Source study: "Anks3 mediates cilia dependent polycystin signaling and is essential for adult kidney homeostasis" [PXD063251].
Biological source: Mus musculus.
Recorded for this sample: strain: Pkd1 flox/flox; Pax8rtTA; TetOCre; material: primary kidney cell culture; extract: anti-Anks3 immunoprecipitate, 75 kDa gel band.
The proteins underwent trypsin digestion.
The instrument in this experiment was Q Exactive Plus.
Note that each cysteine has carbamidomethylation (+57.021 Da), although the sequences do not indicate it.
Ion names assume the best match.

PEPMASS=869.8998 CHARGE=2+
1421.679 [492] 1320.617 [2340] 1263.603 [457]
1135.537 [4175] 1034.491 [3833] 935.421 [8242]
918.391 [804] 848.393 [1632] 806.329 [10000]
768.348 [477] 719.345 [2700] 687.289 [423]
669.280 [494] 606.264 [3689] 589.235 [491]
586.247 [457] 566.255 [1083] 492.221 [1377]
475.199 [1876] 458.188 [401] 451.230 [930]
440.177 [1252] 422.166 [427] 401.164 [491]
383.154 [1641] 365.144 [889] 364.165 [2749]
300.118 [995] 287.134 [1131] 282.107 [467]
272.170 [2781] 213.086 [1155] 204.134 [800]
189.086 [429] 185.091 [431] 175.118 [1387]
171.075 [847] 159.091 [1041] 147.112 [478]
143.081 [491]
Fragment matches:
| m/z | ion |
|---|---|
| 147.11 | y(1) |
| 204.13 | y(2) |
| 364.17 | y(3) |
| 492.22 | y(4) |
| 606.26 | y(5) |
| 719.35 | y(6) |
| 848.39 | y(7) |
| 935.42 | y(8) |
| 1034.49 | y(9) |
| 1135.54 | y(10) |
| 1263.60 | y(11) |
| 1320.62 | y(12) |
| 1421.68 | y(13) |
| 475.20 | y(4)-NH3 |
| 589.24 | y(5)-NH3 |
| 918.39 | y(8)-NH3 |
| 213.09 | b(2)-H2O |
| 300.12 | b(3)-H2O |
| 401.16 | b(4)-H2O |
| 458.19 | b(5)-H2O |
| 586.25 | b(6)-H2O |
| 687.29 | b(7)-H2O |
| 171.08 | internal TS-H2O |
| 189.09 | internal TS |
| 287.13 | internal TGQ |
What it could be: {"ETSTGQTVSELNQCGK": 0.99}
Chemical formula: C68H115N21O30S
Theoretical neutral mass: 1737.7839 Da
Mass error: +0.6 ppm
Matched intensity: 64%
Bonds covered: 13 of 15
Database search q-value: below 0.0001
Protein: Zinc finger protein 266 (Zfp266, E9Q2S7)
Organism: Mus musculus
Measured neutral mass: 1737.785 Da
Order not fixed by the main ion series: E1-S3